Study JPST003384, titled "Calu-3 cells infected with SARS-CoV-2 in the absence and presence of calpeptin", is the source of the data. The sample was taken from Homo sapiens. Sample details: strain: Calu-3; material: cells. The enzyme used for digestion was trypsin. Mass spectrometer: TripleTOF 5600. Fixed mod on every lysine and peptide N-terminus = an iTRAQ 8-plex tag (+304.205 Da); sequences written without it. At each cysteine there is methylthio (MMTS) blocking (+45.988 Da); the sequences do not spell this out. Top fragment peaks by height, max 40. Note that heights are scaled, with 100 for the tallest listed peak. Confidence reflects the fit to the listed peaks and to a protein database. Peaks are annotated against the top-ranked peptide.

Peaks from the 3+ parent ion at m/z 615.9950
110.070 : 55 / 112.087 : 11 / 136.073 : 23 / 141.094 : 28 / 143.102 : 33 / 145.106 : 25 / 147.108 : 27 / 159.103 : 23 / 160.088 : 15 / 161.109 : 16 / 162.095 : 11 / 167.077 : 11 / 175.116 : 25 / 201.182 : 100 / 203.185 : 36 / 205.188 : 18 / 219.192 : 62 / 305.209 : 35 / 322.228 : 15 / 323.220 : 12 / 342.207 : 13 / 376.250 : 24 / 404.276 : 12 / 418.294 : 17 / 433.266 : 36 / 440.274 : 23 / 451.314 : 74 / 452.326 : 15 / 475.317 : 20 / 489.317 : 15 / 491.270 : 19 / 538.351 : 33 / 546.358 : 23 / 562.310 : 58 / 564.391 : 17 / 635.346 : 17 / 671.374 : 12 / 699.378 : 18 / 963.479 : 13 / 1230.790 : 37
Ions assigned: 175.116 y1, 635.346 y5, 963.479 y8, 491.270 b2, 562.310 b3, 699.378 b4, 342.207 y3-17, 671.374 a4, 110.070 H immonium, 112.087 R-17 immonium, 305.209 cleaved tag
First choice: GEAHLAVNDFELAR, probability 90%
Mods: only the fixed ones; Formula: C74[13C]7H128N23[15N]O25; Calculated monoisotopic mass: 1844.9688 Da; Intensity explained: 26%